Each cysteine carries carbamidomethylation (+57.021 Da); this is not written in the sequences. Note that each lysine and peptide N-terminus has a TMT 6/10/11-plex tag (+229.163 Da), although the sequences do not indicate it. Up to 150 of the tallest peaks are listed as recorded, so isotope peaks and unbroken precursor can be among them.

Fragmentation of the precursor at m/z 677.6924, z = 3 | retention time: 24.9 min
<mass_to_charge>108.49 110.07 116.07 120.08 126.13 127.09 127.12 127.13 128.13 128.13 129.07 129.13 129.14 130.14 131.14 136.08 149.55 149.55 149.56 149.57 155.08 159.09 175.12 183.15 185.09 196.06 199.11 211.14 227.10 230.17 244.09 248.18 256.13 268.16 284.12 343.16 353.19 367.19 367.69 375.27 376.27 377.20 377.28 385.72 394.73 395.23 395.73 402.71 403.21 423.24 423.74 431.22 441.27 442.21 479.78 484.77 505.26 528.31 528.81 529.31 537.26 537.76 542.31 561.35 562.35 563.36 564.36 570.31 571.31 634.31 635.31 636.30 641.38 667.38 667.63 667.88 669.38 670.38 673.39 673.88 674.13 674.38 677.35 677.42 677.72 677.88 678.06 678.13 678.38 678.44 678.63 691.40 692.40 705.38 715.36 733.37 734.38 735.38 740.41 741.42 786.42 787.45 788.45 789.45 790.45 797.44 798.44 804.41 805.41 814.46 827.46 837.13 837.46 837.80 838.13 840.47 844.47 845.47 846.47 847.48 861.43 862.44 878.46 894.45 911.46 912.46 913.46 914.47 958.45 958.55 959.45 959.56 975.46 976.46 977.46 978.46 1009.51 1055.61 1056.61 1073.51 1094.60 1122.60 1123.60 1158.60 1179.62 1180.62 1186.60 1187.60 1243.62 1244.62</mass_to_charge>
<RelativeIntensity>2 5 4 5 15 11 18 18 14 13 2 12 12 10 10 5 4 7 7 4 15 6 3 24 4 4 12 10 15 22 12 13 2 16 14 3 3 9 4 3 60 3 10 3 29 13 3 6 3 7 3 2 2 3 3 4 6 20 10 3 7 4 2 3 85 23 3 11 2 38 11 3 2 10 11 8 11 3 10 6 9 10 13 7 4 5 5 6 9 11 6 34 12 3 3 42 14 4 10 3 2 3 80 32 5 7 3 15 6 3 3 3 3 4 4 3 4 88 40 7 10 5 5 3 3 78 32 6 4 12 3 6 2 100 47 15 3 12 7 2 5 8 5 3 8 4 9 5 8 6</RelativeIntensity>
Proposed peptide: M(ox)GAEVAGDPLGPEWK
ID confidence: very high, 99%
PTMs: oxidation on M1
Chemical formula: C85[13C]8H145N19[15N]2O27S
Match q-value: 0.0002
Protein: 40S ribosomal protein S6 (CTHT_0005340, G0RY43)
Taxon: Chaetomium thermophilum
Neutral mass: 2030.055 Da
Labelled peaks: 376.27 = y1 | 562.35 = y2 | 691.40 = y3 | 788.45 = y4 | 394.73 = y4++ | 845.47 = y5 | 423.24 = y5++ | 958.55 = y6 | 479.78 = y6++ | 1055.61 = y7 | 528.31 = y7++ | 377.20 = b1 | 505.26 = b3 | 634.31 = b4 | 733.37 = b5 | 804.41 = b6 | 861.43 = b7 | 976.46 = b8 | 1073.51 = b9 | 1186.60 = b10 | 1243.62 = b11 | 673.39 = y3-H2O | 385.72 = y4-H2O++ | 827.46 = y5-H2O | 441.27 = b3-CH4SO | 570.31 = b4-CH4SO | 669.38 = b5-CH4SO | 715.36 = b5-H2O | 740.41 = b6-CH4SO | 797.44 = b7-CH4SO | 912.46 = b8-CH4SO | 958.45 = b8-H2O | 1009.51 = b9-CH4SO | 1122.60 = b10-CH4SO | 1179.62 = b11-CH4SO | 705.38 = a5 | 1158.60 = a10 | 127.09 = int. GP-CO | 129.07 = int. GA | 155.08 = int. GP | 183.15 = int. PL-CO | 199.11 = int. PE-CO | 211.14 = int. PL | 227.10 = int. PE | 244.09 = int. AGD | 268.16 = int. PLG | 284.12 = int. GPE | 343.16 = int. VAGD | 159.09 = imm W | 230.17 = tag ion | 126.13 = tag reporter | 127.12 = tag reporter | 127.13 = tag reporter | 128.13 = tag reporter | 128.13 = tag reporter | 129.13 = tag reporter | 129.14 = tag reporter | 130.14 = tag reporter | 131.14 = tag reporter | 377.28 = y1 13C | 395.23 = y4++ 13C | 395.73 = y4++ 13C2 | 423.74 = y5++ 13C | 528.81 = y7++ 13C | 529.31 = y7++ 13C2 | 563.36 = y2 13C | 564.36 = y2 13C2 | 571.31 = b4-CH4SO 13C | 635.31 = b4 13C | 670.38 = b5-CH4SO 13C | 692.40 = y3 13C | 734.38 = b5 13C | 735.38 = b5 13C2 | 741.42 = b6-CH4SO 13C | 789.45 = y4 13C | 790.45 = y4 13C2 | 798.44 = b7-CH4SO 13C | 805.41 = b6 13C | 846.47 = y5 13C | 847.48 = y5 13C2 | 862.44 = b7 13C | 913.46 = b8-CH4SO 13C | 914.47 = b8-CH4SO 13C2 | 959.45 = b8-H2O 13C | 959.56 = y6 13C | 977.46 = b8 13C | 978.46 = b8 13C2 | 1056.61 = y7 13C | 1123.60 = b10-CH4SO 13C | 1180.62 = b11-CH4SO 13C | 1187.60 = b10 13C | 1244.62 = b11 13C

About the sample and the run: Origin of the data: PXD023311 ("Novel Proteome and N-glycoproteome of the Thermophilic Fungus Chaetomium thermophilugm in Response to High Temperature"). Sample origin: Thermochaetoides thermophila. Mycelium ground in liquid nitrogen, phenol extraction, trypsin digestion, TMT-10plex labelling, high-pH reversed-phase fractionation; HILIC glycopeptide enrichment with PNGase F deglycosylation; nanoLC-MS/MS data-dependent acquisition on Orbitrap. Sample conditions: strain: CGMCC 3.17990; material: mycelium; medium: CCM medium; time: 3 days growth; temperature: 30, 50 and 55 °C mixed in one TMT set; fraction: 9. The proteins had been digested by trypsin. Tandem mass spectra were obtained on Q Exactive Plus by means of HCD fragmentation.